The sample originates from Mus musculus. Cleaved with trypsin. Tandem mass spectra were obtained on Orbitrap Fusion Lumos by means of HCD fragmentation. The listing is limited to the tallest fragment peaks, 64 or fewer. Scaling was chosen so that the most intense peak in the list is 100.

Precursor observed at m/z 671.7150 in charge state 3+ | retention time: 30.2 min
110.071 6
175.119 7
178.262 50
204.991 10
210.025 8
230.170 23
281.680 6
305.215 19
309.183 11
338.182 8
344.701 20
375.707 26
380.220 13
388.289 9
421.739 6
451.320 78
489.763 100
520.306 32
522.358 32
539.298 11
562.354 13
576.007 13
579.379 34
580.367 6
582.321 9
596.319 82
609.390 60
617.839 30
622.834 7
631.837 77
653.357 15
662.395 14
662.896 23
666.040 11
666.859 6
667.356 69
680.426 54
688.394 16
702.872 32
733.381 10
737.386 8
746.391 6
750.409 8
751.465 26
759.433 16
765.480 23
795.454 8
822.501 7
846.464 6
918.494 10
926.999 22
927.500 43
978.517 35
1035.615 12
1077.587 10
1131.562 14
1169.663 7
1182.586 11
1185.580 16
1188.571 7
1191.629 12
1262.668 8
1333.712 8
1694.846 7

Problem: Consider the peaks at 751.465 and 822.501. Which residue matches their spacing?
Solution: The separation is 71.036, consistent with alanine (A) at residue mass 71.037.

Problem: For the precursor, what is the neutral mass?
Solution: Neutral mass = 3 × (m/z − 1.00728) = 2012.123 Da.

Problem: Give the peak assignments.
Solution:
451.320 → y1 +K[+304.2071]
522.358 → y2 +A
609.390 → y3 +S
680.426 → y4 +A
751.465 → y5 +A
822.501 → y6 +A
1035.615 → y8 +VN
750.409 → b4
375.707 → b4 2+
978.517 → b6 +ID
489.763 → b6 2+
1077.587 → b7 +V
539.298 → b7 2+
1191.629 → b8 +N
596.319 → b8 2+
1262.668 → b9 +A
631.837 → b9 2+
1333.712 → b10 +A
667.356 → b10 2+
702.872 → b11 2+ +A
746.391 → b12 2+ +S
846.464 → b5-NH3
622.834 → b9-H2O 2+
737.386 → b12-H2O 2+
666.040 → parent-NH3 3+
305.215 → cleaved tag

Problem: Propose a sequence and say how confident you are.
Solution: [+304.2071]-SRSDIDVNAAASAK[+304.2071] 99%

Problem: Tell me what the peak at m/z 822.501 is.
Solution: The signal at m/z 822.501 corresponds to y6, namely the last 6 residues (AAASAK), charge 1+.

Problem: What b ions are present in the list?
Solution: b4, b6, b7, b8, b9, b10, b11 and b12.